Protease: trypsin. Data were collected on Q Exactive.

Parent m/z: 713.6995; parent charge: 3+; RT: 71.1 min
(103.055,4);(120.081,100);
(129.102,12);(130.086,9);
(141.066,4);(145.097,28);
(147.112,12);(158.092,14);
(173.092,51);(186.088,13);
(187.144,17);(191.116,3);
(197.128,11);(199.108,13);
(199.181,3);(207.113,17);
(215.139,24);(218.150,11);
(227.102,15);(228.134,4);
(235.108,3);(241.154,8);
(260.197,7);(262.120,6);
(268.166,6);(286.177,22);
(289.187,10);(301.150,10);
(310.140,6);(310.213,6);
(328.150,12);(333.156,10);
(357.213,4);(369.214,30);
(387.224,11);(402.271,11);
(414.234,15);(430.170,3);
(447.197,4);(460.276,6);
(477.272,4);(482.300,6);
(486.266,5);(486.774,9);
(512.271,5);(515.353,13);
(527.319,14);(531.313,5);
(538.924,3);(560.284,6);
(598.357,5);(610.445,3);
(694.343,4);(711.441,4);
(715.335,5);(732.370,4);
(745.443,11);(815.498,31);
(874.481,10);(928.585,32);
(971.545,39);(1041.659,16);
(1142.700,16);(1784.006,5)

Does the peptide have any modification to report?
The answer is no.

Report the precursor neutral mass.
2138.077 Da, i.e. (m/z − 1.00728) × 3.

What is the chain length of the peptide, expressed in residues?
Residues: 20.

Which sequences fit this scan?
NAFNITAMSFAPETIAAEIK
Estimated confidence: 99%
Could also be: n/a

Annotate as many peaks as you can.
147.112 is y1; 260.197 is y2; 460.276 is y4; 531.313 is y5; 745.443 is y7; 874.481 is y8; 971.545 is y9; 486.266 is y9(2+); 186.088 is b2; 333.156 is b3; 447.197 is b4; 560.284 is b5; 732.370 is b7; 129.102 is y1-H2O; 130.086 is y1-NH3; 477.272 is y9-H2O(2+); 430.170 is b4-NH3; 715.335 is b7-NH3; 158.092 is a2; 310.140 is int PET-H2O; 328.150 is int PET; 357.213 is int TIAA; 512.271 is int PETIA; 120.081 is imm F
Probably mixed in: TALTILSNVLLAAK, charge 2, m/z 714.45; its peaks: 173.092 is b2; 218.150 is y2; 286.177 is b3; 289.187 is y3; 387.224 is b4; 402.271 is y4; 515.353 is y5; 815.498 is y8; 928.585 is y9; 1041.659 is y10